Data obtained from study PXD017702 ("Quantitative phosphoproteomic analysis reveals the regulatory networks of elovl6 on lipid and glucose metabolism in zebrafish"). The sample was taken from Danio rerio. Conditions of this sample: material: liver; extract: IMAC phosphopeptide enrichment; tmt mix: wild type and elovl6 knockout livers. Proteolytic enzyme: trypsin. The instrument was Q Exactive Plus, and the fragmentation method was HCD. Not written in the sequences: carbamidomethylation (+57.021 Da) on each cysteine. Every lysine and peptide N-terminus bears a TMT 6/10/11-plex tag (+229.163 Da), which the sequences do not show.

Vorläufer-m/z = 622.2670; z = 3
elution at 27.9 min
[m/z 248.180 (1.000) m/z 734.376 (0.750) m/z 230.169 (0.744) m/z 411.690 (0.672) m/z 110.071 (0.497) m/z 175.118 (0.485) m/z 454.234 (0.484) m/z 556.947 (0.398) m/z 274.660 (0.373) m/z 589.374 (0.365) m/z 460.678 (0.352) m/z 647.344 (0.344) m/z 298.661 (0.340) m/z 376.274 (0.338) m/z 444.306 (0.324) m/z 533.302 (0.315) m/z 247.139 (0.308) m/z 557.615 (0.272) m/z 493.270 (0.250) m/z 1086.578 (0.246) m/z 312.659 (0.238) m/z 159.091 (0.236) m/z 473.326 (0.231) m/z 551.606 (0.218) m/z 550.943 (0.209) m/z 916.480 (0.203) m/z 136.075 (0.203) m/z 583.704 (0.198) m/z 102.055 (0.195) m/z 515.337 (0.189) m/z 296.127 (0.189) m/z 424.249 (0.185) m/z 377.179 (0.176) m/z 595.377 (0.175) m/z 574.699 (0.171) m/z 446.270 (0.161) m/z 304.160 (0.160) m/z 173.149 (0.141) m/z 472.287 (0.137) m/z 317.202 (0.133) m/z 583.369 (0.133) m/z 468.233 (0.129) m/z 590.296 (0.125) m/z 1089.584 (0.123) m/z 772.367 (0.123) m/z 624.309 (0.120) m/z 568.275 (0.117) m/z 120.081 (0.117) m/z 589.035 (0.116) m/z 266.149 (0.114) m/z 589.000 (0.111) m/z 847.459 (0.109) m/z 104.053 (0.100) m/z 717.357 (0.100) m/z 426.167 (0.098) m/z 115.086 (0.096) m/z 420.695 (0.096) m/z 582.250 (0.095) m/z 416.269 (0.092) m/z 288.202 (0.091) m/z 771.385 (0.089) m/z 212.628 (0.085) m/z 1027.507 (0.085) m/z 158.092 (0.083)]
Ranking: {"GHS[+79.9663]MES[+79.9663]LSNSSALR": "almost certain, 99%"}
Modifications: phosphorylation on S3 and phosphorylation on S6
Elemental formula: C66[13C]4H120N21[15N]O31P2S
Calculated mass: 1863.7790 Da
Error: +0.1 ppm
From protein: Protein ITPRID2 isoform X1 (itprid2, A0AC58GHL7)
Protein's organism: Danio rerio
Precursor neutral mass: 1863.779 Da
Order not shown by the fragments: G1-H2, M4-E5, S11-A12
Assignments: 102.055 = immonium E; 104.053 = immonium M; 110.071 = immonium H; 158.092 = y1-NH3; 175.118 = y1; 212.628 = b2 2+; 230.169 = intact tag; 247.139 = b3-H3PO4 2+; 288.202 = y2; 296.127 = b3 2+; 312.659 = b4-H3PO4 2+; 377.179 = b5-H3PO4 2+; 424.249 = b2; 426.167 = b5 2+; 446.270 = y4; 460.678 = b6-H3PO4 2+; 493.270 = b3-H3PO4; 533.302 = y5; 624.309 = b4-H3PO4; 647.344 = y6; 734.376 = y7; 847.459 = y8; 916.480 = y9-H3PO4